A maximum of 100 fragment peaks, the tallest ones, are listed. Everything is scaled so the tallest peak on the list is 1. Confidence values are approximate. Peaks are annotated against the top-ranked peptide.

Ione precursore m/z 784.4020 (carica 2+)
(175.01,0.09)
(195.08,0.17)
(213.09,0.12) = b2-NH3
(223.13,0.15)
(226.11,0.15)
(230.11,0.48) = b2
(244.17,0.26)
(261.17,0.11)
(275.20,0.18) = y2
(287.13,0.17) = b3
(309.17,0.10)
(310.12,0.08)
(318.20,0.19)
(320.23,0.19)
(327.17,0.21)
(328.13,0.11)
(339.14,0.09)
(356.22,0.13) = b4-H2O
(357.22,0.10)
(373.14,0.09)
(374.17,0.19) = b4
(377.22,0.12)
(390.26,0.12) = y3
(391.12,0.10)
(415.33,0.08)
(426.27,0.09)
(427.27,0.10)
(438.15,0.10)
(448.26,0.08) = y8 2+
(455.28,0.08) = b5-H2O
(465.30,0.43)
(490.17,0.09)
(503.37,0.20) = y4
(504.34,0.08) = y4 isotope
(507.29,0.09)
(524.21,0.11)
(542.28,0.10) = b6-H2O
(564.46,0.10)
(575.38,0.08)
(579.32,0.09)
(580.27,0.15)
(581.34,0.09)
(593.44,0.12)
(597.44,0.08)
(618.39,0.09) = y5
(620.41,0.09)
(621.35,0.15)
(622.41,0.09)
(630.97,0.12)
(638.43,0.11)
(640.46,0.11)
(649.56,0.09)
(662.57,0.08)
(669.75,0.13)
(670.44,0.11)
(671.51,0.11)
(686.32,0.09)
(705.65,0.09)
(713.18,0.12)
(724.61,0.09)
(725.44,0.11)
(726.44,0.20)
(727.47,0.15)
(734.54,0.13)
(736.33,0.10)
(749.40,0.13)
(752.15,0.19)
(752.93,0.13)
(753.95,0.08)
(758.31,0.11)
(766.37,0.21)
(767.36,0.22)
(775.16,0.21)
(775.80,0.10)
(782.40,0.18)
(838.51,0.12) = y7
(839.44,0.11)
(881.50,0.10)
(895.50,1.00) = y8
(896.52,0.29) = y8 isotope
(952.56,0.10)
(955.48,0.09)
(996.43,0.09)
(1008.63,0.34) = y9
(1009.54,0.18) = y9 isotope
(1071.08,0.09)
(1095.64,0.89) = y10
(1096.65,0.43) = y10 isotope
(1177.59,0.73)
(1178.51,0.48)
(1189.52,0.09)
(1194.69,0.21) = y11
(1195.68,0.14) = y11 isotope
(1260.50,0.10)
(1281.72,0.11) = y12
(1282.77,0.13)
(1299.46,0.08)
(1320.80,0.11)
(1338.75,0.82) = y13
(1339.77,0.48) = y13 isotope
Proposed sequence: TQGSVSIGGYDLDKK
Probability: 99%
Modifications: none; Calculated mass: 1566.7890 Da; Backbone bonds with an ion: 11 of 14; Order taken from the database: T1-Q2, G9-Y10

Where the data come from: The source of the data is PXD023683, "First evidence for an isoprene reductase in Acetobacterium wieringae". Sample conditions: organism: enrichment culture (Acetobacterium wieringae and Comamonas sp.); material: cells; medium: H2/bicarbonate minimal medium; treatment: no isoprene; time: 10 days. The sample was digested using trypsin. Acquisition: HCD on Orbitrap Fusion Lumos. Fragments were measured at unit resolution, so match them within 0.5 m/z.